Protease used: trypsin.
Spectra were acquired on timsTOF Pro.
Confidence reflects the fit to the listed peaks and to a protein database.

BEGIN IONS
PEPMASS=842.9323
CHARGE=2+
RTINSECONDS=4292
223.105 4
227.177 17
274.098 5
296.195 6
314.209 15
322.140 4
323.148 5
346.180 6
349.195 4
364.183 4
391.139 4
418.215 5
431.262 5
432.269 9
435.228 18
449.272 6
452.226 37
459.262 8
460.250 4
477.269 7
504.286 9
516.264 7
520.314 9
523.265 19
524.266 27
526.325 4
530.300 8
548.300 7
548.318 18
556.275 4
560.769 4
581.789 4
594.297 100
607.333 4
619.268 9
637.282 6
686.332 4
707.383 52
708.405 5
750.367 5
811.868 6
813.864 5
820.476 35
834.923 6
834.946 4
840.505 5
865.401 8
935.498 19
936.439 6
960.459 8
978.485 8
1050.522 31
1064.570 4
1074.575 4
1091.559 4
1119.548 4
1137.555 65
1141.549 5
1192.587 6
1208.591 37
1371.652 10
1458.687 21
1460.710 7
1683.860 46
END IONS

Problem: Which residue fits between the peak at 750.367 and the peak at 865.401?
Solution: The residue mass of aspartate (D) is 115.027, which matches the gap of 115.034.

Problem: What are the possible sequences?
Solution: LLSYASDDLLAAYNR (prob. 99%)

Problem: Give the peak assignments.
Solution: b2 (227.177), b3-18 (296.195), b3 (314.209), SYA internal (322.140), y3 (452.226), b4-18 (459.262), b4 (477.269), a5 (520.314), y4 (523.265), b5-18 (530.300), b5 (548.300), y10-17^2 (560.769), y5 (594.297), y12^2 (686.332), y6 (707.383), b7 (750.367), y7 (820.476), b8 (865.401), y8 (935.498), b9-18 (960.459), b9 (978.485), y9 (1050.522), b10 (1091.559), y10-18 (1119.548), y10 (1137.555), y11 (1208.591), y12 (1371.652), y13 (1458.687)

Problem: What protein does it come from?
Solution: RagB/SusD domain protein (Fjoh_4672, A5FAV5), residues 278 to 292.

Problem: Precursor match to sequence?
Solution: Computed m/z 842.9307, giving +1.9 ppm error.

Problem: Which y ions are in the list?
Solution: y3, y4, y5, y6, y7, y8, y9, y10, y11, y12 and y13.

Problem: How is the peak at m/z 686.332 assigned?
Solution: m/z: 686.332 | Ion: y12^2 | Description: the last 12 residues (YASDDLLAAYNR), charge 2+